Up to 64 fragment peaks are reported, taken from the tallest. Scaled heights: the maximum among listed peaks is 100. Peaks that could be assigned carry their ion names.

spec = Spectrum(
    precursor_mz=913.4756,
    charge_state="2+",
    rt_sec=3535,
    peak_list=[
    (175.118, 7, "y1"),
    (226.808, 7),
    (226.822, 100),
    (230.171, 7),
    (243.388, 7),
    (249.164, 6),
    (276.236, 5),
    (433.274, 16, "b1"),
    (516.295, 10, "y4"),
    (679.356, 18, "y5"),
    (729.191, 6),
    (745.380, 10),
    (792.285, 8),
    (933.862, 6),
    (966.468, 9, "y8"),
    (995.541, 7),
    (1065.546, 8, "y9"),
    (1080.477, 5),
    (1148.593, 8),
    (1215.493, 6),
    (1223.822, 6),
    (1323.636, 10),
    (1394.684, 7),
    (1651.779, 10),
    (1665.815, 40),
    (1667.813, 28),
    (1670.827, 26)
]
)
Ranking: {"(tmtpro)-QAQEVSAEYPMIR": "high"}
Modified residues: a TMTpro tag on the N-terminus
Formula: C73[13C]7H129N19[15N]2O25S
Calculated monoisotopic mass: 1824.9365 Da
Bond coverage: 6 of 12
Source protein: MutS-like mismatch repair protein, ATPases (mutS, Q6MJ71)
Position in protein: 122-134
Neutral mass: 1824.937 Da
Residues whose order the peaks leave open: A2-E4, S6-E8, P10-I12

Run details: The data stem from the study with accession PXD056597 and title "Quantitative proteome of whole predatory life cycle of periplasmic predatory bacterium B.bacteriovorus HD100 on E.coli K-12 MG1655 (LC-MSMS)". Origin (species): Bdellovibrio bacteriovorus HD100. The sample: strain: HD100 and K-12 MG1655; material: cell pellet; genotype: wild type; medium: Ca/HEPES buffer. Protease for the digest: trypsin. Instrument | Orbitrap Fusion Lumos.